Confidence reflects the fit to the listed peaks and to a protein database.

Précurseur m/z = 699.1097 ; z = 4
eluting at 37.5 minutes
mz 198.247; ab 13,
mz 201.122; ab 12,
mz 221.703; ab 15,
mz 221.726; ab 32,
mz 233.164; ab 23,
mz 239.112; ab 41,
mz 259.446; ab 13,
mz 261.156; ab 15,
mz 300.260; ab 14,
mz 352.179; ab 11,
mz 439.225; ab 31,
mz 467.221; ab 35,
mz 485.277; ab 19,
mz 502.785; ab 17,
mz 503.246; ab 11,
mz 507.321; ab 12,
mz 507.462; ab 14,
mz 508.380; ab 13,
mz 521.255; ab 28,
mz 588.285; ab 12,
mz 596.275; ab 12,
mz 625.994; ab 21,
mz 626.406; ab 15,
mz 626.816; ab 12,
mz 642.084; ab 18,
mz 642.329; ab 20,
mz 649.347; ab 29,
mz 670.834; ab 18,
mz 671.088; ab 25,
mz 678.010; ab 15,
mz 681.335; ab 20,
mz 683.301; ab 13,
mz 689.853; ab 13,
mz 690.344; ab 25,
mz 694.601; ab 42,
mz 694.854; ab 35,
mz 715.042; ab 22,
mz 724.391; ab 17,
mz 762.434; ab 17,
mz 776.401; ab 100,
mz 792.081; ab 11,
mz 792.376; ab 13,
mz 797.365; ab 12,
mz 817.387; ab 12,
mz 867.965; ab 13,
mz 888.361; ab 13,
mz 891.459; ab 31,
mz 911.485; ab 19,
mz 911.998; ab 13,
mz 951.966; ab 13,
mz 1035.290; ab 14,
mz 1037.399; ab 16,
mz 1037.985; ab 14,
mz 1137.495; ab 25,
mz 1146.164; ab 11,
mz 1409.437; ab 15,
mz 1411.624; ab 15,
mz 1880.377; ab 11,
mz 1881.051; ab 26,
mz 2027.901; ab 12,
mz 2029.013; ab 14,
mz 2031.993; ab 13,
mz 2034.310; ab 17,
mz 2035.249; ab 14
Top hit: IDTHPSPSHSSTVKDSLIELKESSAK [good]
Modifications: none; Chemical formula: C119H197N33O44; Theoretical neutral mass: 2792.4192 Da; Precursor mass error: -3.4 ppm; Backbone bonds with an ion: 12 of 25; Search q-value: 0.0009; Organism: Homo sapiens; Order not shown by the fragments: T3-H4, P5-S6, P7-H9, S11-V13, K14-L17, E22-K26
Matched peaks:
- a2, 201.122
- a4, 439.225
- b4, 467.221
- y9^2+, 502.785
- y5-18, 503.246
- y5, 521.255
- y24^4+, 642.084
- y6, 649.347
- y25^4+, 670.834
- y25^4+ 13C, 671.088
- b19^3+, 678.010
- precursor-18^4+, 694.601
- precursor-17^4+, 694.854
- y20^3+, 715.042
- y13^2+, 724.391
- y7, 762.434
- y22^3+, 776.401
- b8-18, 817.387
- y16^2+, 867.965
- y8, 891.459
- y17^2+, 911.485
- b18^2+, 951.966
- y19-17, 2029.013
- b19, 2031.993

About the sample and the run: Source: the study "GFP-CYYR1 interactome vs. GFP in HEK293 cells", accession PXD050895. Sample source (organism): Homo sapiens. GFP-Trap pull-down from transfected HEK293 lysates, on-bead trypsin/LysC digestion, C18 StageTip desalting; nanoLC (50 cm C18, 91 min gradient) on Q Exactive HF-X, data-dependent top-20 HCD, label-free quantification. Recorded for this sample: strain: HEK293; material: cell lysate; extract: GFP-Trap affinity pull-down. The peptides come from proteins digested with trypsin. Mass spectrometer Q Exactive HF-X, fragmentation HCD.